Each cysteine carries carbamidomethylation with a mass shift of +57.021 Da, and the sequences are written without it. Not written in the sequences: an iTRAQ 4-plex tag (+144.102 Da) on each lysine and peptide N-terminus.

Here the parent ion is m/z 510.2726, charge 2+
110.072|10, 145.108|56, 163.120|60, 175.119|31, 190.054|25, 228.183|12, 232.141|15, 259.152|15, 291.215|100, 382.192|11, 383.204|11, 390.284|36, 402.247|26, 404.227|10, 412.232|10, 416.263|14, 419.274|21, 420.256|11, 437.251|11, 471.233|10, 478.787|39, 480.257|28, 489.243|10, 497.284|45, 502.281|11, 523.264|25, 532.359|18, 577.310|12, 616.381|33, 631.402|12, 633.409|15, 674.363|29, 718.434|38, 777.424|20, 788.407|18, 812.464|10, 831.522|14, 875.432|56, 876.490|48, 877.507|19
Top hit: SYQPPQR, probability 0.75
Measured neutral mass: 1018.531 Da
Fragment annotation:
175.119	y1
497.284	y4
788.407	y6
232.141	b1
523.264	b3
383.204	y3-NH3
480.257	y4-NH3
145.108	cleaved tag

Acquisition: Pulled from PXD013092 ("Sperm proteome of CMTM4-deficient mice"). In terms of species, the sample is from Mus musculus. Sample details: material: sperm; itraq mix: Cmtm4 knockout and wild type. The protease used was trypsin. Data acquired on Q Exactive.